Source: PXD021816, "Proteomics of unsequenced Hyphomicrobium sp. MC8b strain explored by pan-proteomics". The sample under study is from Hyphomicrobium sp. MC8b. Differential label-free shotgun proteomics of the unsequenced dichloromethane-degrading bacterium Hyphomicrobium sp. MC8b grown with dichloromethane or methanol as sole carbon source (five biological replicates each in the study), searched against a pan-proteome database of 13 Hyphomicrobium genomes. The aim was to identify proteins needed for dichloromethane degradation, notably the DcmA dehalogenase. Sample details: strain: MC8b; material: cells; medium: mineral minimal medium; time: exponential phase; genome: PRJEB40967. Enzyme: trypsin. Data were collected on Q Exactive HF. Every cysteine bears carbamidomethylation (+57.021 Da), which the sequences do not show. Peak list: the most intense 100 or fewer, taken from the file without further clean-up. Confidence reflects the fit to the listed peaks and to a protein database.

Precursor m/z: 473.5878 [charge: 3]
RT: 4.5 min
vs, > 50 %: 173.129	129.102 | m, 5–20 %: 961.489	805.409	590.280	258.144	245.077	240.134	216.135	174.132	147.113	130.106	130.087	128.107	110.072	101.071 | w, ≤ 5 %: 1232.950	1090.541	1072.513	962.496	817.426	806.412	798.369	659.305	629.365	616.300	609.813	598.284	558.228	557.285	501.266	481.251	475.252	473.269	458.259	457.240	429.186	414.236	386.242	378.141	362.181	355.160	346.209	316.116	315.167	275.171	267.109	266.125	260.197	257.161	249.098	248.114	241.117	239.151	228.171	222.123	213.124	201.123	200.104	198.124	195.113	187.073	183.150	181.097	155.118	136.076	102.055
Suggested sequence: TVKEGVSKDEAQK 0.99
Theoretical neutral mass: 1417.7413 Da; Precursor error: +0.2 ppm; Bonds covered: 10 of 12; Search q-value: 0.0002; From protein: Large ribosomal subunit protein bL12 (rplL, A0A1I7NCX2); Measured neutral mass: 1417.742 Da; Residues the ladder does not order: T1-V2, S7-K8
Assignments:
101.071 Imm-Q
102.055 Imm-E
129.102 y1-H2O
130.087 y1-NH3
130.106 y1-H2O 13C
147.113 y1
173.129 a2
174.132 a2 13C
187.073 internal EG
198.124 internal SK-H2O
200.104 internal AQ
201.123 b2
216.135 internal SK
228.171 internal VK
245.077 internal DE
257.161 y2-H2O
258.144 b5^2
275.171 y2
315.167 internal KEG
316.116 internal DEA
346.209 y3
414.236 internal VKEG
457.240 y4-H2O
458.259 b4
475.252 y4
481.251 y9^2
590.280 y5
609.813 y11^2
805.409 y7
806.412 y7 13C
961.489 y9
962.496 y9 13C
1072.513 y10-H2O
1090.541 y10